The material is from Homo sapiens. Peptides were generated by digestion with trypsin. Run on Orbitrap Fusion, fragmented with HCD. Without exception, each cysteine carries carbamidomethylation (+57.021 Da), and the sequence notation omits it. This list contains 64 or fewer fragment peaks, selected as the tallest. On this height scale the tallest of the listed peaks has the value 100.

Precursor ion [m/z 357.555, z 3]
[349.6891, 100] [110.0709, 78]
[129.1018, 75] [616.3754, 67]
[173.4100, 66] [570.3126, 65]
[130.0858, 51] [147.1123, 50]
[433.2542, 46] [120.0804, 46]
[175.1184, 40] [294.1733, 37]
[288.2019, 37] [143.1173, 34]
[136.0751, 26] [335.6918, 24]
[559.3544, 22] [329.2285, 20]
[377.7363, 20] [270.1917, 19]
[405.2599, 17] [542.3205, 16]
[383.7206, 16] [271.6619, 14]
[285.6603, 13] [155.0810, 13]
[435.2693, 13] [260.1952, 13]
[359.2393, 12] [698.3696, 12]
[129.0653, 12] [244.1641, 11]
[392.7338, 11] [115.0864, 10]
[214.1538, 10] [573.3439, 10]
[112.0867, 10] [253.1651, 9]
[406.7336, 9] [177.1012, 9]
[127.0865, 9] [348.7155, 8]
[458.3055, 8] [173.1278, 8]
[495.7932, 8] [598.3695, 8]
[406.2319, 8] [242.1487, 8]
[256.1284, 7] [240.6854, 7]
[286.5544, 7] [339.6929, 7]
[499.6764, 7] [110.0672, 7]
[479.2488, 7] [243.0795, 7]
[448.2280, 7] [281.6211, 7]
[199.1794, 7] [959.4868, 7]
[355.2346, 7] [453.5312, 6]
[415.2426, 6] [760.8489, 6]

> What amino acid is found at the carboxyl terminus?
Lysine, symbol K.

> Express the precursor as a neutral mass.
1069.643 Da, found by subtracting 1.00728 from the m/z and multiplying the difference by 3.

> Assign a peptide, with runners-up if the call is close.
1. RLYHQLIK (0.99)

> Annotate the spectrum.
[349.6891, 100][b5^2] [110.0709, 78][imm(H)]
[129.1018, 75][y1-18] [616.3754, 67][n/a]
[173.4100, 66][n/a] [570.3126, 65][b4]
[130.0858, 51][y1-17] [147.1123, 50][y1]
[433.2542, 46][b3] [120.0804, 46][n/a]
[175.1184, 40][n/a] [294.1733, 37][n/a]
[288.2019, 37][n/a] [143.1173, 34][n/a]
[136.0751, 26][imm(Y)] [335.6918, 24][n/a]
[559.3544, 22][n/a] [329.2285, 20][n/a]
[377.7363, 20][n/a] [270.1917, 19][b2]
[405.2599, 17][a3] [542.3205, 16][a4]
[383.7206, 16][n/a] [271.6619, 14][n/a]
[285.6603, 13][b4^2] [155.0810, 13][n/a]
[435.2693, 13][n/a] [260.1952, 13][y2]
[359.2393, 12][n/a] [698.3696, 12][b5]
[129.0653, 12][n/a] [244.1641, 11][n/a]
[392.7338, 11][n/a] [115.0864, 10][n/a]
[214.1538, 10][n/a] [573.3439, 10][n/a]
[112.0867, 10][imm(R-17)] [253.1651, 9][b2-17]
[406.7336, 9][n/a] [177.1012, 9][n/a]
[127.0865, 9][b2-17^2] [348.7155, 8][n/a]
[458.3055, 8][n/a] [173.1278, 8][n/a]
[495.7932, 8][n/a] [598.3695, 8][n/a]
[406.2319, 8][b6^2] [242.1487, 8][n/a]
[256.1284, 7][n/a] [240.6854, 7][n/a]
[286.5544, 7][n/a] [339.6929, 7][n/a]
[499.6764, 7][n/a] [110.0672, 7][n/a]
[479.2488, 7][n/a] [243.0795, 7][n/a]
[448.2280, 7][n/a] [281.6211, 7][n/a]
[199.1794, 7][n/a] [959.4868, 7][n/a]
[355.2346, 7][int(QLI)] [453.5312, 6][n/a]
[415.2426, 6][b3-18] [760.8489, 6][n/a]

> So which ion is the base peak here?
Identity of m/z 349.6891: b5^2 - the first 5 residues (RLYHQ), charge 2+.